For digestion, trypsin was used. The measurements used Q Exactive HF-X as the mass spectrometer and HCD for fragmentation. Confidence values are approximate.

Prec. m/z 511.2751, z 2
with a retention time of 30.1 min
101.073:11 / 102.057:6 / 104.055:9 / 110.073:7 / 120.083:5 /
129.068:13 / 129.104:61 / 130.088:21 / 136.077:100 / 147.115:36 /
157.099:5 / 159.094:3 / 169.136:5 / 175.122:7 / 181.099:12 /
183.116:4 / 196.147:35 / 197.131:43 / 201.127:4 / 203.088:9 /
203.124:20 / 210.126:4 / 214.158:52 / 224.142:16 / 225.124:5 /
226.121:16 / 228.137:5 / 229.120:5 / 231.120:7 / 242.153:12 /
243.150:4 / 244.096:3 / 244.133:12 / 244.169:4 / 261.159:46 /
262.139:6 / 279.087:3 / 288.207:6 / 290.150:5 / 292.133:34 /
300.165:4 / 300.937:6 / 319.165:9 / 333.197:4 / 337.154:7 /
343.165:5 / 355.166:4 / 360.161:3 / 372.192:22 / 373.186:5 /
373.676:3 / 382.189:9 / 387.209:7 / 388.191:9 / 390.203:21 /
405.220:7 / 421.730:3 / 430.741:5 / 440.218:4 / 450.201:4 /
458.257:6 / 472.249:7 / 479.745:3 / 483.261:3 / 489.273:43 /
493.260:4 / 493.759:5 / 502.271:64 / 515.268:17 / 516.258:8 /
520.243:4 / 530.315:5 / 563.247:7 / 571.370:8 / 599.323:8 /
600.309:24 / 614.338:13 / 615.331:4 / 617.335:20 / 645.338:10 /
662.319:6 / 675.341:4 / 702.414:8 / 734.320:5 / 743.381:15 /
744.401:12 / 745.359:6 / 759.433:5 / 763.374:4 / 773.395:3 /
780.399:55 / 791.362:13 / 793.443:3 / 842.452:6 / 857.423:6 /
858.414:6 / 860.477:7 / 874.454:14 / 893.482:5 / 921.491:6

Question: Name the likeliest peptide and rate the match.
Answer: QIYQVENK
Confidence: 99%

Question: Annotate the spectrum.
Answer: {"147.12": "y1", "261.16": "y2", "390.20": "y3", "489.27": "y4", "617.34": "y5", "780.40": "y6", "893.48": "y7", "242.15": "b2", "405.22": "b3", "129.10": "y1-18", "130.09": "y1-17", "243.15": "y2-18", "244.13": "y2-17", "372.19": "y3-18", "472.25": "y4-17", "599.32": "y5-18", "600.31": "y5-17", "300.17": "y5-18^2+", "763.37": "y6-17", "382.19": "y6-17^2+", "224.14": "b2-18", "225.12": "b2-17", "387.21": "b3-18", "388.19": "b3-17", "515.27": "b4-18", "614.34": "b5-18", "743.38": "b6-18", "857.42": "b7-18", "858.41": "b7-17", "101.07": "a1", "214.16": "a2", "502.27": "parent-18^2+", "201.13": "int(VE-28)", "228.14": "int(QV)", "229.12": "int(VE)", "244.10": "int(EN)", "292.13": "int(YQ)", "343.17": "int(VEN)", "520.24": "int(YQVE)", "102.06": "imm. E", "136.08": "imm. Y"}
Probably mixed in: MVEVASDDR, 2+, precursor 511.24. Ions: y1 175.12, b2 231.12, y2 290.15, b3 360.16, y5 563.25, y6 662.32, y7 791.36